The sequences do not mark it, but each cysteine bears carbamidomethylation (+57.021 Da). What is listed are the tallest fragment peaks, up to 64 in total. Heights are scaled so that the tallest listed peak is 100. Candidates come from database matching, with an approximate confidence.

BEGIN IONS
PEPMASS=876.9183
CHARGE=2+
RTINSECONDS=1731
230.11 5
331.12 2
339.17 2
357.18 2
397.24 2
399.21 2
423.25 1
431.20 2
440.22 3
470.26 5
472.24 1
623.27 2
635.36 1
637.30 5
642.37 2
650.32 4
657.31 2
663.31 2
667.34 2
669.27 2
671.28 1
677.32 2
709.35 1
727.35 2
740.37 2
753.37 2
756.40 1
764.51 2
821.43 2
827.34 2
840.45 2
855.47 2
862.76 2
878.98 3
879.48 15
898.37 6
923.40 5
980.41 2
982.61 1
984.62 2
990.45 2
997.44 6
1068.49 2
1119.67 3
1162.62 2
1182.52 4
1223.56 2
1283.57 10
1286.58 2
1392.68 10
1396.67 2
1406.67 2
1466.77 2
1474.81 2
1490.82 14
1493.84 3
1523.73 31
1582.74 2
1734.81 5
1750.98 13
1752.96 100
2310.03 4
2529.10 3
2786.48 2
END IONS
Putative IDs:
- VADALTNAVAHVDDMPN 99%
Mods: none
Elemental formula: C73H117N21O27S
Calculated mass: 1751.8148 Da
Error: +4.1 ppm
Backbone bonds with an ion: 11 of 16
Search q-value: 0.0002
Organism: Homo sapiens
Measured neutral mass: 1751.822 Da
Specificity: one end was not made by the enzyme
Residues the ladder does not order: V1-A2, D3-A4, H11-V12, P16-N17
Identified fragments:
230.11: y2
827.34: y7
898.37: y8
997.44: y9
1068.49: y10
1182.52: y11
1283.57: y12
1396.67: y13
1582.74: y15
357.18: b4
470.26: b5
756.40: b8
855.47: b9
1162.62: b12
1392.68: b14
1523.73: b15
980.41: y9-NH3
339.17: b4-H2O
667.34: b7-H2O
753.37: b15-H2O++

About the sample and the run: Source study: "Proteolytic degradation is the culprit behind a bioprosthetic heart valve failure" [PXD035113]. Source organism: Homo sapiens. Protease for the digest: trypsin. The experiment used maXis as its mass spectrometer.